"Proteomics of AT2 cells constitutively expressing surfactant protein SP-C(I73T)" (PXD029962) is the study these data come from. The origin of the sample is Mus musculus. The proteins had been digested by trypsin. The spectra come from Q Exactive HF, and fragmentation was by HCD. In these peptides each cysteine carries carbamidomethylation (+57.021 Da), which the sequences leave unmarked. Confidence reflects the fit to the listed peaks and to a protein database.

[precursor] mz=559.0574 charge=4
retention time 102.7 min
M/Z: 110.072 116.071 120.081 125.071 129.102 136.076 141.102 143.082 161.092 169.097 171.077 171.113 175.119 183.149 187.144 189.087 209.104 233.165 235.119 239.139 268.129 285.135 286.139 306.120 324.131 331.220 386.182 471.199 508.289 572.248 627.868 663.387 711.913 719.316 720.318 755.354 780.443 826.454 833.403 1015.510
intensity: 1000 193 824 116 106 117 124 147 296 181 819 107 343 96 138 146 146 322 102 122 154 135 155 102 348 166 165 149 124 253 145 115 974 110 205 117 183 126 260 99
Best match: TSSPTSLHPALQAVQAAIERR, probability 90%
Monoisotopic mass: 2232.1975 Da; Share of listed intensity explained: 55%; Cleavages seen: 7 of 20; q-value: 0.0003; Species: Mus musculus; Precursor neutral mass: 2232.200 Da; Residues the ladder does not order: T1-S2, S3-L7, L11-E19
Fragment assignments:
175.119: y1
331.220: y2
627.868: y11++
663.387: y12++
711.913: y13++
780.443: y14++
189.087: b2
826.454: y7-NH3
171.077: b2-H2O
161.092: a2
141.102: PA-CO internal
143.082: AA internal
169.097: PA internal
171.113: AV internal
235.119: HP internal
268.129: SPT-H2O internal
286.139: SPT internal
110.072: imm H